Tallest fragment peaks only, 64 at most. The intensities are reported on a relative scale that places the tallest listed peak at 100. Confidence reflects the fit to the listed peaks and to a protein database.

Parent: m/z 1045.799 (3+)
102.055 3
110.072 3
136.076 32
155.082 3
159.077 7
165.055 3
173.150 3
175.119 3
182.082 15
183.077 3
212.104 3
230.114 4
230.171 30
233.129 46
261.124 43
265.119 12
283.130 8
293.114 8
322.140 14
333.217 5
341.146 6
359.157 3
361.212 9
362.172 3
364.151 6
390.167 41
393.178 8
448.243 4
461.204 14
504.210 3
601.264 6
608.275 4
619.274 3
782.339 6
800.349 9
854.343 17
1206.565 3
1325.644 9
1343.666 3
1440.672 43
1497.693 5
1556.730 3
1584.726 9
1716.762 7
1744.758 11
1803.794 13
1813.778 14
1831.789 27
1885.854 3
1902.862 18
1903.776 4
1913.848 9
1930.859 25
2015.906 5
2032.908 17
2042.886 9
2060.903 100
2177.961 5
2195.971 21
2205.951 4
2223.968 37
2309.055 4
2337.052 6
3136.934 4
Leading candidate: [+229.1629]-MSC[+57.0215]MDNK[+229.1629]DGSC[+57.0215]SVEYIPYEAGTY, high
Theoretical neutral mass: 3134.3747 Da
Matched intensity: 56%
From protein: Filamin-A (FLNA, P21333)
Position in protein: 1400-1422
Protein's organism: Homo sapiens
Peptide ends: one end was not made by the enzyme
Residues whose order the peaks leave open: M4-D5, N6-K7, E14-I16, P17-G21
Ions assigned: y1 at 182.082 | y2 at 283.130 | y7 at 800.349 | b1 at 361.212 | b2 at 448.243 | b3 at 608.275 | b5 at 854.343 | b7 at 1325.644 | b8 at 1440.672 | b9 at 1497.693 | b10 at 1584.726 | b11 at 1744.758 | b12 at 1831.789 | b13 at 1930.859 | y2-H2O at 265.119 | y3-H2O at 322.140 | y4-H2O at 393.178 | y7-H2O at 782.339 | b12-H2O at 1813.778 | b13-NH3 at 1913.848 | b14-NH3 at 2042.886 | b15-NH3 at 2205.951 | a1 at 333.217 | a10 at 1556.730 | a11 at 1716.762 | a12 at 1803.794 | a13 at 1902.862 | AGT-H2O internal at 212.104 | AGT internal at 230.114 | EAGT internal at 359.157 | YEA internal at 364.151 | PYE internal at 390.167 | PYEA internal at 461.204 | PYEAGT internal at 619.274 | imm E at 102.055 | imm Y at 136.076 | cleaved tag at 230.171

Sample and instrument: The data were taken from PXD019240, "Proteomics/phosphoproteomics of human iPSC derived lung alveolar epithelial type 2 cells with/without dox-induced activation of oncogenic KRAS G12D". Sample origin: Homo sapiens. Conditions of this sample: strain: iPSC line with NKX2-1 GFP and SFTPC tdTomato reporters; material: iPSC-derived alveolar epithelial type 2 cells; genotype: doxycycline-inducible KRAS G12D in AAVS1; extract: whole proteome; tmt mix: doxycycline vs vehicle. Proteins were proteolysed with trypsin. Spectra from Q Exactive HF-X. Processing: isotope clusters collapsed and converted to charge 1; other peaks left as measured.